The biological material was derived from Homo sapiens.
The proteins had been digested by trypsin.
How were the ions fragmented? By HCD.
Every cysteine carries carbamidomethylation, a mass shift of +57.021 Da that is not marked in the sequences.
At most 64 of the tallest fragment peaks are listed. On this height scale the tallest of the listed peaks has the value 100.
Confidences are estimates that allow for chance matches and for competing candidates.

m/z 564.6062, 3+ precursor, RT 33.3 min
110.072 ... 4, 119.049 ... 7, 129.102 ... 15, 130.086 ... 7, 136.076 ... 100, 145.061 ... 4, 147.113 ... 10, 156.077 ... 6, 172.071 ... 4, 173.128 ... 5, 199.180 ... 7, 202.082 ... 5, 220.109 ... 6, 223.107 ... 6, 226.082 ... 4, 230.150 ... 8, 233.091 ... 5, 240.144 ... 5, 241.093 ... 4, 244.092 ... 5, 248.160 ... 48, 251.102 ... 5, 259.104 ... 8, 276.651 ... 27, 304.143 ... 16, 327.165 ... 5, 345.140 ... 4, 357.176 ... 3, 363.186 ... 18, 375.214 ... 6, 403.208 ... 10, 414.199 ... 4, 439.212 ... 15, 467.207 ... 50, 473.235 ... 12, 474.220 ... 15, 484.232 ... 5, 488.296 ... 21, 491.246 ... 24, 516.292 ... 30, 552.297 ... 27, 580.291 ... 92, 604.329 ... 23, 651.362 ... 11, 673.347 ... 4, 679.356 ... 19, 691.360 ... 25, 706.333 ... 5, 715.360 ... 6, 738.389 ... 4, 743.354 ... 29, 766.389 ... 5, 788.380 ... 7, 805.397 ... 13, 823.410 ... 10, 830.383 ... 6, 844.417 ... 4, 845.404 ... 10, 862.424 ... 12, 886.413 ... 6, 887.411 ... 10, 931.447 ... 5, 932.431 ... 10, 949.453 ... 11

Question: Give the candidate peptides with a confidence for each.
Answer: RM[Oxidation]YIYSGNSLQDTK
Certainty: secure

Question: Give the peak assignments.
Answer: [(129.102, "y1-H2O"), (130.086, "y1-NH3"), (136.076, "imm Y"), (145.061, "int. SG"), (147.113, "y1"), (172.071, "int. GN"), (202.082, "int. NS"), (223.107, "int. YS-CO"), (230.150, "y2-H2O"), (233.091, "int. YS-H2O"), (240.144, "b2-CH4SO"), (241.093, "int. SGN-H2O"), (244.092, "int. QD"), (248.160, "y2"), (251.102, "int. YS"), (259.104, "int. SGN"), (304.143, "b2"), (345.140, "int. QDT"), (357.176, "int. LQD"), (363.186, "y3"), (403.208, "y7++"), (439.212, "a3"), (467.207, "b3"), (473.235, "y4-H2O"), (474.220, "y4-NH3"), (491.246, "y4"), (516.292, "b4-CH4SO"), (552.297, "a4"), (580.291, "b4"), (604.329, "y5"), (673.347, "y6-H2O"), (679.356, "b5-CH4SO"), (691.360, "y6"), (715.360, "a5"), (743.354, "b5"), (766.389, "b6-CH4SO"), (788.380, "y7-NH3"), (805.397, "y7"), (823.410, "b7-CH4SO"), (830.383, "b6"), (844.417, "y8-H2O"), (845.404, "y8-NH3"), (862.424, "y8"), (887.411, "b7"), (931.447, "y9-H2O"), (932.431, "y9-NH3"), (949.453, "y9")]

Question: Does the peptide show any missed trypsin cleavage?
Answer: The peptide has 1, after R1.

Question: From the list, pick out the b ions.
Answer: b2, b3, b4, b5, b6 and b7.

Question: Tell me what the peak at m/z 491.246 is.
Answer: That peak, m/z 491.246, is y4: the last 4 residues (QDTK), charge 1+.

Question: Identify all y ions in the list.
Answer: y1, y2, y3, y4, y5, y6, y7, y8 and y9.